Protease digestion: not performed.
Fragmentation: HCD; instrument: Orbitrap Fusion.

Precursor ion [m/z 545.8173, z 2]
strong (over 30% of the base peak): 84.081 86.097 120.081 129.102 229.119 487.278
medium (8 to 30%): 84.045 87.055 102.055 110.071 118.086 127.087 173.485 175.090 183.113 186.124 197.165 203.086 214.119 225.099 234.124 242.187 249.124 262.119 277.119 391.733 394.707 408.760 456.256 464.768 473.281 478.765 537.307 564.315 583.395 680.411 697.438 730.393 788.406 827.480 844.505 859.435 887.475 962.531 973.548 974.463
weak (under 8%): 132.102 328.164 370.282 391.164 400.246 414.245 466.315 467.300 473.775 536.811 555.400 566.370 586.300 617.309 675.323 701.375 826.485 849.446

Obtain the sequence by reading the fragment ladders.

The neutral mass is 1089.620 Da for the 2+ precursor at m/z 545.8173.

y ladder as read from the C-terminus, with water plus a proton (19.018) as the base:
y1 118.086: +99.068 = V
y ion 849.446: +731.360 = an unresolved gap
y ion 962.531: +113.085 = L/I
Final y -> MH+: 128.10 = K

Take a proton (1.007) as the start and read the b series from the N-terminus:
b2 242.187: +241.180 = a gap that may be K + L/I (this step gives no order)
b3 370.282: +128.095 = K
b5 583.395: +213.113 = a gap that may be G + R, or N + V (this step gives no order)
b6 697.438: +114.043 = N
b7 844.505: +147.067 = F
b8 973.548: +129.043 = E
From the last b ion to the whole peptide (MH+, less water): 99.07 = V

From these steps alone: KLK<213.113>NFEV. Each L may be isoleucine.

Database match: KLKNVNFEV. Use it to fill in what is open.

213.113: NV, 213.111 by calculation
Calculated mass 1089.618 Da; observed 1089.620 Da.

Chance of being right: 0.99
Peak assignments:
imm(E-H2O): 84.045
imm(K-NH3): 84.081
imm(L/I): 86.097
imm(N): 87.055
imm(E): 102.055
y1: 118.086
imm(F): 120.081
y2-H2O: 229.119
b2: 242.187
internal-NVN: 328.164
b3: 370.282
internal-NFE: 391.164
b7-NH3^2+: 414.245
internal-KNVN: 456.256
b4-H2O: 466.315
b4-NH3: 467.300
b8-NH3^2+: 478.765
b8^2+: 487.278
precursor-H2O^2+: 536.811
precursor-NH3^2+: 537.307
a5: 555.400
b5-NH3: 566.370
b5: 583.395
b6-NH3: 680.411
b6: 697.438
b7-NH3: 827.480
b7: 844.505
y7: 849.446
y8: 962.531
b8: 973.548